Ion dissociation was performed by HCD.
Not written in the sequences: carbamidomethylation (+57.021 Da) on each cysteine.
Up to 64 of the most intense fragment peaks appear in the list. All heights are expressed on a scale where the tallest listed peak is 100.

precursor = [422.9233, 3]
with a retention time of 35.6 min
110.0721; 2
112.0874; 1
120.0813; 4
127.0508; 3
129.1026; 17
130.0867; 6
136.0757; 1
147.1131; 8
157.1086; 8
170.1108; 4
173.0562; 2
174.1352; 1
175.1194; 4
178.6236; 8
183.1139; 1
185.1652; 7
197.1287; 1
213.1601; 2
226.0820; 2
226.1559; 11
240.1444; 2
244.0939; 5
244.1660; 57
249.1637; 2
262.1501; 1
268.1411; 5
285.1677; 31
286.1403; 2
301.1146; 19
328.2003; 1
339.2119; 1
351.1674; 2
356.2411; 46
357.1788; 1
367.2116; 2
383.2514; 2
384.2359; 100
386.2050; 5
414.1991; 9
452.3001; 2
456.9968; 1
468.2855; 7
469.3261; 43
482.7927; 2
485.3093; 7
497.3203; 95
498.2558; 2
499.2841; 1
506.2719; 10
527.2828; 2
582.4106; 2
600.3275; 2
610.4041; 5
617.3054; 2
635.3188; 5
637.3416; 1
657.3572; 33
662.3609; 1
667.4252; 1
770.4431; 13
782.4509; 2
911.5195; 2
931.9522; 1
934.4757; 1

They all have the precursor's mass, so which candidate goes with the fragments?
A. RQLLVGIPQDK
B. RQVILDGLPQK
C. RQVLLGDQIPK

RQVLLGDQIPK, labeled C. Count the b and y ions that match: 6 for A, 10 for B and 12 for C.

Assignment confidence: 0.99
Fragment ions:
| m/z | ion |
|---|---|
| 112.0874 | imm(R-NH3) |
| 129.1026 | y1-H2O+ |
| 130.0867 | y1-NH3+ |
| 147.1131 | y1+ |
| 173.0562 | int. GD |
| 185.1652 | int. VL-CO |
| 213.1601 | int. VL |
| 226.1559 | y2-H2O+ |
| 244.0939 | int. DQ |
| 244.1660 | y2+ |
| 249.1637 | b4++ |
| 268.1411 | b2-NH3+ |
| 285.1677 | b2+ |
| 286.1403 | int. LGD |
| 301.1146 | int. GDQ |
| 328.2003 | y9+++ |
| 356.2411 | a3+ |
| 357.1788 | int. DQI |
| 367.2116 | b3-NH3+ |
| 384.2359 | b3+ |
| 414.1991 | int. LGDQ |
| 468.2855 | y4-NH3+ |
| 469.3261 | a4+ |
| 482.7927 | y9-H2O++ |
| 485.3093 | y4+ |
| 497.3203 | b4+ |
| 582.4106 | a5+ |
| 610.4041 | b5+ |
| 657.3572 | y6+ |
| 667.4252 | b6+ |
| 770.4431 | y7+ |
| 782.4509 | b7+ |